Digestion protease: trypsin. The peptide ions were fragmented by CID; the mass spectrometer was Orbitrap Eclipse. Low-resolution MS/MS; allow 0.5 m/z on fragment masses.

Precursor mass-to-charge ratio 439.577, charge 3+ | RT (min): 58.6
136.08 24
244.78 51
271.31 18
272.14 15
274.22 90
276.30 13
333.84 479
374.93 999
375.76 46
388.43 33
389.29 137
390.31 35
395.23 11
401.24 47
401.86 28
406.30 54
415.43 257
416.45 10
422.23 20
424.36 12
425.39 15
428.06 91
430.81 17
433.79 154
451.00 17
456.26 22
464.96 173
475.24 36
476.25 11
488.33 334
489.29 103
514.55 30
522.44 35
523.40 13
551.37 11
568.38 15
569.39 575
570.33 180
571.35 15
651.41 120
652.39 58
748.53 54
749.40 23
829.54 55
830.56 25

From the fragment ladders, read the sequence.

The neutral mass calculated from the precursor m/z 439.577 and charge 3+ is 1315.709 Da.

y ions, from the C-terminus, starting at water plus a proton (19.018):
y2 274.22: +255.20 = a gap, perhaps R + V
y3 389.29: +115.07 = D
y4 488.33: +99.04 = V
y5 651.41: +163.08 = Y
y6 748.53: +97.12 = P
Interval from the last y ion to the full peptide (MH+): 568.19 = a gap, perhaps T + Y, after taking off the terminal +304.21

b series | from N-terminus | start H+ (1.007):
b1 406.30: +405.29 = T with the terminal +304.21
b2 569.39: +163.09 = Y
b4 829.54: +260.15 = a gap, perhaps E + M, or F + L/I, or L/I + M(+15.99), or P + Y

Together the steps give [+304.2071]-TYPYVD<255.20>, with each open stretch written as its mass.

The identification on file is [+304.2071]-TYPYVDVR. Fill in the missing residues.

VR accounts for the 255.20 gap (calc. 255.170).
The peptide's calculated mass is 1315.710 Da.

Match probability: 99%
Labelled peaks: 136.08 = Imm-Y | 244.78 = y4++ | 274.22 = y2 | 333.84 = b3++ | 374.93 = y6++ | 389.29 = y3 | 390.31 = y3 M+1 | 406.30 = b1 | 415.43 = b4++ | 433.79 = precursor-H2O+++ | 464.96 = b5++ | 488.33 = y4 | 489.29 = y4 M+1 | 522.44 = b6++ | 569.39 = b2 | 570.33 = b2 M+1 | 651.41 = y5 | 652.39 = y5 M+1 | 748.53 = y6 | 749.40 = y6 M+1 | 829.54 = b4 | 830.56 = b4 M+1